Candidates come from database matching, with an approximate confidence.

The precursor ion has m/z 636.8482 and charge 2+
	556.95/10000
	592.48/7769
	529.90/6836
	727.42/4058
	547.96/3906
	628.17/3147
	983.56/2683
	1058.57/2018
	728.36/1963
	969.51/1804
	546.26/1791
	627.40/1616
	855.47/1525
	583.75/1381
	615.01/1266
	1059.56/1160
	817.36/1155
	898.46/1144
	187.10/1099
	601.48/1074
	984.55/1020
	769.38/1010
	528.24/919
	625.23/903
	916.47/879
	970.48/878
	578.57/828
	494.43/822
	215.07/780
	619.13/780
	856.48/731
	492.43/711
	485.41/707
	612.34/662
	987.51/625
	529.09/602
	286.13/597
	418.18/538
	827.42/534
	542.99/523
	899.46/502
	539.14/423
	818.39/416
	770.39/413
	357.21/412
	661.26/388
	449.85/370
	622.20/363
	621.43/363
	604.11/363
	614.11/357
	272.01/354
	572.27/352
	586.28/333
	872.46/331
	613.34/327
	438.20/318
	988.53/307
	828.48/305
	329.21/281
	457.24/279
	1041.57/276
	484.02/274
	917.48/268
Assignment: TIAAVRDQKEAA (99%)
PTMs: none
Error: -1.2 ppm
Organism: Vibrio cholerae
Order taken from the database: none
Peaks accounted for:
	556.95/10000 b10 2+
	592.48/7769 b11 2+
	529.90/6836 y10 2+
	727.42/4058 b7
	547.96/3906 b10-H2O 2+
	628.17/3147 prec-H2O 2+
	983.56/2683 b9
	1058.57/2018 y10
	728.36/1963 b7 isotope
	969.51/1804 y9-H2O
	546.26/1791 y5
	627.40/1616 none
	855.47/1525 b8
	583.75/1381 none
	615.01/1266 none
	1059.56/1160 y10 isotope
	817.36/1155 y7
	898.46/1144 y8-H2O
	187.10/1099 a2
	601.48/1074 none
	984.55/1020 b9 isotope
	769.38/1010 none
	528.24/919 y5-H2O
	625.23/903 none
	916.47/879 y8
	970.48/878 none
	578.57/828 none
	494.43/822 y9 2+
	215.07/780 b2
	619.13/780 none
	856.48/731 b8 isotope
	492.43/711 none
	485.41/707 none
	612.34/662 b6
	987.51/625 y9
	529.09/602 none
	286.13/597 b3
	418.18/538 y4
	827.42/534 a8
	542.99/523 none
	899.46/502 none
	539.14/423 none
	818.39/416 y7 isotope
	770.39/413 none
	357.21/412 b4
	661.26/388 y6
	449.85/370 none
	622.20/363 none
	621.43/363 none
	604.11/363 none
	614.11/357 none
	272.01/354 none
	572.27/352 none
	586.28/333 y11 2+
	872.46/331 none
	613.34/327 b6 isotope
	438.20/318 b5-H2O
	988.53/307 y9 isotope
	828.48/305 none
	329.21/281 a4
	457.24/279 none
	1041.57/276 y10-NH3
	484.02/274 none
	917.48/268 y8 isotope

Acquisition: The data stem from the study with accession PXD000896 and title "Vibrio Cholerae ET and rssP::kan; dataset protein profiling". In terms of species, the sample is from Vibrio cholerae. Sample conditions: strain: N16961 (El Tor O1); material: culture supernatant; genotype: rssP::kan (rhombosortase VC1981 insertion mutant); medium: LB broth; fraction: gel segment 10. Peptides were produced with trypsin as the protease. The instrument was LTQ Orbitrap Velos. Fragments were measured at unit resolution, so match them within 0.5 m/z.